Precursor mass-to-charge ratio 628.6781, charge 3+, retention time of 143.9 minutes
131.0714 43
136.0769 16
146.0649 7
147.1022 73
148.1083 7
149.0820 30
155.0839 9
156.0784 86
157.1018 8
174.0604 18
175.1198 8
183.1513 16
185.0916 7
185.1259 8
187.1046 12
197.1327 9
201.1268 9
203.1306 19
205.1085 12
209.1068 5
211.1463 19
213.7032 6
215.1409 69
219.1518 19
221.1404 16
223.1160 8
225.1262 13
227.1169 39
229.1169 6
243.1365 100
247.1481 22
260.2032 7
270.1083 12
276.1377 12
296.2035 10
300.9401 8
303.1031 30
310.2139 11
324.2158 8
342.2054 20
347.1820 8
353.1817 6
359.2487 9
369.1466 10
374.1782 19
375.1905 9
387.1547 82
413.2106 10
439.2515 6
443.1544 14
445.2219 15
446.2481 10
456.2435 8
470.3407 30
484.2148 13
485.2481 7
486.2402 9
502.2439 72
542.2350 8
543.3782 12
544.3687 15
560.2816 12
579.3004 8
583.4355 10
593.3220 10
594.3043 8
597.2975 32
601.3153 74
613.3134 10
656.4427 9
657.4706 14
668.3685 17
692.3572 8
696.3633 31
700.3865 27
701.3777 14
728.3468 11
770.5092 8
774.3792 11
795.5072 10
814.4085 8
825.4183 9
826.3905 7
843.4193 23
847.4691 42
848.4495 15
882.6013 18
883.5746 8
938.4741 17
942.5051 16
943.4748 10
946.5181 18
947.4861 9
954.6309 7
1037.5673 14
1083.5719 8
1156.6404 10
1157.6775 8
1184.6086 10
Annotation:
156.0784 → y1
227.1169 → y2
374.1782 → y3
445.2219 → y4
223.1160 → y4++
502.2439 → y5
601.3153 → y6
700.3865 → y7
946.5181 → y9
1156.6404 → y11
243.1365 → b2
342.2054 → b3
439.2515 → b4
613.3134 → b6
728.3468 → b7
825.4183 → b8
938.4741 → b9
1037.5673 → b10
1184.6086 → b11
225.1262 → b2-H2O
215.1409 → a2
942.5051 → p++
276.1377 → int. GAF
310.2139 → int. LVP
387.1547 → int. PSSD
Peptide candidates:
#1 ELVPSSDPIVFVVGAFAH, high
Formula: C89H134N20O25 | Calculated monoisotopic mass: 1882.9829 Da | Mass error: +15.7 ppm | Explained intensity: 43% | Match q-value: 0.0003 | Source protein: Ribosomal RNA small subunit methyltransferase NEP1 (EMG1, Q92979) | Termini: one end was not made by the enzyme | Residues the ladder does not order: E1-L2

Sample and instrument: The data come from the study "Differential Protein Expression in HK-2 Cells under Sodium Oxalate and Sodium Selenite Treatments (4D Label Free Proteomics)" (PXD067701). The specimen is from Homo sapiens. Sample conditions: strain: HK-2; material: cells; treatment: sodium oxalate. Enzyme used for proteolysis: trypsin. Acquired on Q Exactive with HCD.